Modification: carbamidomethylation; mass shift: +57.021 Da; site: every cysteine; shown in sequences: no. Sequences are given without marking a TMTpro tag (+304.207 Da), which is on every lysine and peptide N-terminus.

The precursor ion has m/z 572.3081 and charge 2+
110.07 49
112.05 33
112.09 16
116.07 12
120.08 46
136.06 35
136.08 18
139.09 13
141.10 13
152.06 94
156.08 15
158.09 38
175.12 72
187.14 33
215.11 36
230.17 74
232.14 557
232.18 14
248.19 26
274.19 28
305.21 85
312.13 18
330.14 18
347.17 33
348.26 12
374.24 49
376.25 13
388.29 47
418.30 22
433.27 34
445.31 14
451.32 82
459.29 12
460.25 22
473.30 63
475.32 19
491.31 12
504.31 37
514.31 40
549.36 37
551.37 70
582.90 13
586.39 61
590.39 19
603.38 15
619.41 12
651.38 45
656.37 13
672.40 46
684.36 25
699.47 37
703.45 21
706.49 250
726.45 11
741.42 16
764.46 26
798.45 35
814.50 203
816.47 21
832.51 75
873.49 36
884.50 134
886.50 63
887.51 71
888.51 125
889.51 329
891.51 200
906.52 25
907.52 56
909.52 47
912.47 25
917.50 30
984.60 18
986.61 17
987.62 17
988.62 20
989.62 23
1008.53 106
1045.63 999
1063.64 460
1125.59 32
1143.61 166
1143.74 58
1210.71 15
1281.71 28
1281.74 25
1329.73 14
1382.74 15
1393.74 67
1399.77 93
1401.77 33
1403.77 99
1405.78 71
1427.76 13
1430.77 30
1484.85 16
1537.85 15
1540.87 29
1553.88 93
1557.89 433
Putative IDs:
#1 S(ph)VILDGR, secure, 99%
Molecular formula: C40[13C]7H84N11[15N]2O17P | Calculated mass: 1142.6021 Da | Precursor mass error: -0.4 ppm | Bonds covered: 5 of 6 | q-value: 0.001 | Precursor neutral mass: 1142.602 Da | Order not fixed by the main ion series: V2-I3
Annotated peaks:
112.09,imm(R-NH3)
158.09,y1-NH3
175.12,y1
215.11,y2-NH3
232.14,y2
305.21,tag ion
330.14,y3-NH3
347.17,y3
460.25,y4
473.30,b2-H3PO4
586.39,b3-H3PO4
656.37,a3
672.40,y6
684.36,b3
699.47,b4-H3PO4
814.50,b5-H3PO4
912.47,b5
1143.61,parent

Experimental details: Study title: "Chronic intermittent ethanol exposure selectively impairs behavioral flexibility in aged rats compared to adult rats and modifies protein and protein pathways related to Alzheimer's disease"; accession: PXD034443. Species: Rattus norvegicus. Experimental condition: material: hippocampus; time: young adult (8 weeks old at start); extract: phosphopeptide enrichment; tmt mix: ethanol gavage and water gavage rats; fraction: 10. Protein cleavage by trypsin. Data acquired on Q Exactive HF.